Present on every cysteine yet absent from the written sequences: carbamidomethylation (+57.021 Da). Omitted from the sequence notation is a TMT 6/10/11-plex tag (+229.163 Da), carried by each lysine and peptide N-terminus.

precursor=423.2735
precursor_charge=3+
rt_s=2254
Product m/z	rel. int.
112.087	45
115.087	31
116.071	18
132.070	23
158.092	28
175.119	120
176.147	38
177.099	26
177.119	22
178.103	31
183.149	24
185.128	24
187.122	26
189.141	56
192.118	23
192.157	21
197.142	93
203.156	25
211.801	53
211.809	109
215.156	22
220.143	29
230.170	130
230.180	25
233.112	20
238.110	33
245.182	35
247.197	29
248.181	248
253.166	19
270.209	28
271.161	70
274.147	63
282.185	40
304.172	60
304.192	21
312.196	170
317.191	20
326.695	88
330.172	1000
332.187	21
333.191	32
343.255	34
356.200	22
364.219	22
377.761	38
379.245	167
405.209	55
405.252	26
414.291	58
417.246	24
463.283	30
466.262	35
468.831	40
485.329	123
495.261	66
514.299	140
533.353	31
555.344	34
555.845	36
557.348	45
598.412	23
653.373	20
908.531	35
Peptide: LAALRPIER (prob. 99%)
Chemical formula: C54[13C]4H103N16[15N]O14; Theoretical neutral mass: 1266.7975 Da; Precursor error: +0.9 ppm; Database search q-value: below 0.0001; Protein's organism: Synechococcus elongatus; Residues the ladder does not order: I7-E8
Labelled peaks: y(4) (514.299); tag ion (230.170); b(3) (485.329); y(1) (175.119); y(5)-H2O²⁺ (326.695); b(2) (414.291); imm(R-NH3) (112.087); b(5)²⁺ (377.761); y(8)-NH3 (908.531); b(1) (343.255); y(8)²⁺ (463.283); y(1)-NH3 (158.092); y(3) (417.246); b(4) (598.412); y(5)-NH3 (653.373)

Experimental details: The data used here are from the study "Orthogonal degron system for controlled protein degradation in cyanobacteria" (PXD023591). Organism of origin: Synechococcus elongatus PCC 7942 = FACHB-805. Recorded for this sample: strain: PCC 7942; method: TMT labelling, nanoLC-MS/MS Q Exactive HF-X, HCD DDA; mixed conditions: uninduced, 2 h induced, 4 h induced degron system (3 replicates each). Proteins were cut into peptides with trypsin.